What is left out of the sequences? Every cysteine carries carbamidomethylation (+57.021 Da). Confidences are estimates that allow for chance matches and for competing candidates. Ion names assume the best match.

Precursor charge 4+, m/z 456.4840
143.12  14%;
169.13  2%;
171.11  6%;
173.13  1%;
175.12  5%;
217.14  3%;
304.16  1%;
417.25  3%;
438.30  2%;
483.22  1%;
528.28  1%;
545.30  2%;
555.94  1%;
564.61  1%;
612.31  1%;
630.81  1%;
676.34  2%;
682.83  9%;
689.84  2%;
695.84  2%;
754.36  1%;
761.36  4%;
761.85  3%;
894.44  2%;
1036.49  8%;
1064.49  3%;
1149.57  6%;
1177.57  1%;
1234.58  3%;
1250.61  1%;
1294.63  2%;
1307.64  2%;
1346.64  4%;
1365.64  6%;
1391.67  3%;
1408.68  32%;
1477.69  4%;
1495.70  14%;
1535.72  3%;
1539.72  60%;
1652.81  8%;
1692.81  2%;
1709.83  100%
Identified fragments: no assignments
First choice: none found

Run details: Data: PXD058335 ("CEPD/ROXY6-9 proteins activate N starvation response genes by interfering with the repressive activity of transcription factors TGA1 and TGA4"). In terms of species, the sample is from Arabidopsis thaliana. The sample: strain: Col-0; material: root; treatment: biotin 150 µM, 1 h; extract: streptavidin pull-down of biotinylated proteins. The enzyme used for digestion was trypsin. Instrument of acquisition: Q Exactive HF. Multiply charged fragments may be listed at their singly charged m/z, since the data were charge-deconvoluted.